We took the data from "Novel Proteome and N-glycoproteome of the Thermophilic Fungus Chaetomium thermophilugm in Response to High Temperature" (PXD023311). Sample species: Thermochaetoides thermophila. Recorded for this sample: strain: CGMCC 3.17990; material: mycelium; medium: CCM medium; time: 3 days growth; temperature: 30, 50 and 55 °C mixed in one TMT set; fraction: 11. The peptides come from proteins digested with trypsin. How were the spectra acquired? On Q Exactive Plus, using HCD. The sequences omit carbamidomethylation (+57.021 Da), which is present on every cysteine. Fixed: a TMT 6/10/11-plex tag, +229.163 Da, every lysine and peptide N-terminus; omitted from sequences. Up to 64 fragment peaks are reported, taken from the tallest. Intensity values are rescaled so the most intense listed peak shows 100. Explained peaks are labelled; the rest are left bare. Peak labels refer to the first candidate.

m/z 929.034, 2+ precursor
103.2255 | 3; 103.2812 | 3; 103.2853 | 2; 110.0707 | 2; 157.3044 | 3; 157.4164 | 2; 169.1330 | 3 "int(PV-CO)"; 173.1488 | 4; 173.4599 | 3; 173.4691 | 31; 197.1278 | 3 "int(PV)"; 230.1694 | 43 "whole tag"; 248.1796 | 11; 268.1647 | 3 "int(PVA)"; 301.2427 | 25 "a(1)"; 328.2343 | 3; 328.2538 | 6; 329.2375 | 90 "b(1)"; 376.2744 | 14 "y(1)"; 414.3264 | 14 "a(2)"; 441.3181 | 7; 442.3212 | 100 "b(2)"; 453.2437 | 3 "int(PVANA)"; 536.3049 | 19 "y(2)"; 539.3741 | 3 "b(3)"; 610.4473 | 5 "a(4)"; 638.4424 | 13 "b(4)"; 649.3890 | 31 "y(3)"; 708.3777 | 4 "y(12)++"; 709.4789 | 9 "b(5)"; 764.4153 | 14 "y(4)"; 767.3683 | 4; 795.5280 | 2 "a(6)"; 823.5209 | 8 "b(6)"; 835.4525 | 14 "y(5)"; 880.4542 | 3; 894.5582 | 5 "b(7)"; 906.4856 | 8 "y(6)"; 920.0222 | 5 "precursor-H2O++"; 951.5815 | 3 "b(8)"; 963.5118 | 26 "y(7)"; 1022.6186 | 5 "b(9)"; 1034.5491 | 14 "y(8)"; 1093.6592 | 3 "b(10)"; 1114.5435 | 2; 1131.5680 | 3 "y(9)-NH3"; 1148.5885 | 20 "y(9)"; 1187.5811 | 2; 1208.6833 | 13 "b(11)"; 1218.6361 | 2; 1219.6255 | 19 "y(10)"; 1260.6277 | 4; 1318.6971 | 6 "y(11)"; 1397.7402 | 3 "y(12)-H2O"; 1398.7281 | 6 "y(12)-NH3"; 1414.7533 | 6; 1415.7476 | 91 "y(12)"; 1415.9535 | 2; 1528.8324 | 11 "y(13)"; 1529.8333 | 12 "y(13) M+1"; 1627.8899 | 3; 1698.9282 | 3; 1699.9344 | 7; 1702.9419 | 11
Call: VIPVANAGAADICK
Confidence: 99%
Other candidates: none
Chemical formula: C76[13C]8H143N19[15N]2O23S
Monoisotopic mass: 1856.0595 Da
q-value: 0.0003
Protein: Cation-transporting ATPase-like protein (CTHT_0032200, G0S4Z4)
Location: 101-114
Protein's organism: Chaetomium thermophilum